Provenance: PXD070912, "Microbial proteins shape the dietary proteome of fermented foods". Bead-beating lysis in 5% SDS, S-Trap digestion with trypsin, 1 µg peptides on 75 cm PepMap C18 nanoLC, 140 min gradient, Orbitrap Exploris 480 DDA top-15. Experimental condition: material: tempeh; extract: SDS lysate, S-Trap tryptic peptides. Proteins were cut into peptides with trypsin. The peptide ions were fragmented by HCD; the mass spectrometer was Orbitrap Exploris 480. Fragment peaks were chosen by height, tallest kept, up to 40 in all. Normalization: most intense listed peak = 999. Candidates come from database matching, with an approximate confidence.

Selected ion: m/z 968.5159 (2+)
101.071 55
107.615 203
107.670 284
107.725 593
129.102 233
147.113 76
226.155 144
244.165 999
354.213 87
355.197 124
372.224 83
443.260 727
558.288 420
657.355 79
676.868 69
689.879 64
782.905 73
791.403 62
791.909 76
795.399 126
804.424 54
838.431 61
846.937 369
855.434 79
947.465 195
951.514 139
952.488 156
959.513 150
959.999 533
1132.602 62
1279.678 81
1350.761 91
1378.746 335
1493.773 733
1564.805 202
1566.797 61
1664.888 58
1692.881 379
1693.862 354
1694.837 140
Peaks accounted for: {"101.071": "immonium Q", "129.102": "y1-H2O", "147.113": "y1", "226.155": "y2-H2O", "244.165": "y2", "354.213": "y3-H2O", "355.197": "y3-NH3", "372.224": "y3", "443.260": "y4", "558.288": "y5", "657.355": "y6", "689.879": "b11++", "782.905": "b13++", "804.424": "y7", "838.431": "b14-NH3++", "846.937": "b14++", "855.434": "y14++", "959.513": "p-H2O++", "959.999": "p-NH3++", "1132.602": "b9", "1279.678": "b10", "1378.746": "b11", "1493.773": "b12", "1564.805": "b13", "1692.881": "b14"}
Possible sequences:
- LLKNQRESYFVDAQPK	99%
Mods: none; Chemical formula: C87H138N24O26; Error: -2.1 ppm; Explained intensity: 70%; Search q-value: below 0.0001; Neutral mass: 1935.017 Da; Residues whose order the peaks leave open: K3-Y9